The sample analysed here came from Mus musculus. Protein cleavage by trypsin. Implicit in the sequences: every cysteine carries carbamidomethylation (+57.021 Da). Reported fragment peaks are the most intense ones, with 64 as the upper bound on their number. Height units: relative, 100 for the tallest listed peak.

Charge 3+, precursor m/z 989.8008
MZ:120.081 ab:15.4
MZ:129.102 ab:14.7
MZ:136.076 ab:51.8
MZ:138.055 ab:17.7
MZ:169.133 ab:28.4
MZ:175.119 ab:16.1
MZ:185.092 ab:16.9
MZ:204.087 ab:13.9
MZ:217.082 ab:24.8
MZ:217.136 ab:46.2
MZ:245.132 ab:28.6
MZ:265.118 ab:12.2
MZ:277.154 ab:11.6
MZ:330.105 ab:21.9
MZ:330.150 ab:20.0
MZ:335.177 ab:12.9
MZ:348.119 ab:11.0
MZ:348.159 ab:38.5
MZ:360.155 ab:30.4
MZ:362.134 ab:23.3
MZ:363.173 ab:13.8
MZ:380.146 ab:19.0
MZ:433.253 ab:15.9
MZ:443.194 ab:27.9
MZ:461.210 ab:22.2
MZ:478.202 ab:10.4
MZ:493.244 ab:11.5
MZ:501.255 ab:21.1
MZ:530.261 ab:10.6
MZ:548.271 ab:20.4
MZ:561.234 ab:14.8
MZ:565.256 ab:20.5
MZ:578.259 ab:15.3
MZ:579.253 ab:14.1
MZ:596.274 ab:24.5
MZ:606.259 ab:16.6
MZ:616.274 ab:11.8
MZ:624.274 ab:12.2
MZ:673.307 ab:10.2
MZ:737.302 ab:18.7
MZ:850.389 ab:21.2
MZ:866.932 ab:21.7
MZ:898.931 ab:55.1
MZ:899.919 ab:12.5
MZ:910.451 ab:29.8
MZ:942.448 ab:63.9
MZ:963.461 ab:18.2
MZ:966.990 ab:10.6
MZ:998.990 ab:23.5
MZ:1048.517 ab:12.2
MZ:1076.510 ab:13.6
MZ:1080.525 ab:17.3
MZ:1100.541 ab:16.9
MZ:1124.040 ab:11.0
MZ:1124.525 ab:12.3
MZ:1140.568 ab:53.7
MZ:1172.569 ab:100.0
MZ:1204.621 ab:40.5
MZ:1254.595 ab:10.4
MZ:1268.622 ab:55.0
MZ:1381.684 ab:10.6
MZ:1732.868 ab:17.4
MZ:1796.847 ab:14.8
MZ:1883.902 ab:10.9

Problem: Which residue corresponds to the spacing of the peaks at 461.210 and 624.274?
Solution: The separation is 163.064, consistent with tyrosine (Y) at residue mass 163.063.

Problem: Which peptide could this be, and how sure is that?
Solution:
1. LMDTYPSYISPTGCLPAHLLGDM(+15.99)WGR (confidence 0.99)

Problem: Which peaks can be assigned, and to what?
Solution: {"y1": 175.119, "y4": 565.256, "y6": 737.302, "y7": 850.389, "y8": 963.461, "y9": 1100.541, "y11": 1268.622, "y12": 1381.684, "y16^2": 898.931, "y17": 1883.902, "y17^2": 942.448, "y18^2": 998.990, "y19^2": 1080.525, "y20^2": 1124.040, "y21^2": 1172.569, "b2": 245.132, "b3": 360.155, "b4": 461.210, "b5": 624.274, "b16": 1796.847, "y4-CH4SO": 501.255, "y6-CH4SO": 673.307, "y11-CH4SO": 1204.621, "y16-CH4SO": 1732.868, "y16-CH4SO^2": 866.932, "y17-CH4SO^2": 910.451, "y18-CH4SO^2": 966.990, "y21-CH4SO^2": 1140.568, "b4-H2O": 443.194, "b5-H2O": 606.259, "a2": 217.136, "a5": 596.274, "internal PS": 185.092, "internal DT": 217.082, "internal TY": 265.118, "internal YI": 277.154, "internal DTY-H2O": 362.134, "internal DTY": 380.146, "internal PSYIS": 548.271, "immonium Y": 136.076}

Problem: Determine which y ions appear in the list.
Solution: y1, y4, y6, y7, y8, y9, y11, y12, y16, y17, y18, y19, y20 and y21.

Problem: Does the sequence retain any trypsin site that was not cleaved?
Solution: There are none.

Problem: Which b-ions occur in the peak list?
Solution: b2, b3, b4, b5 and b16.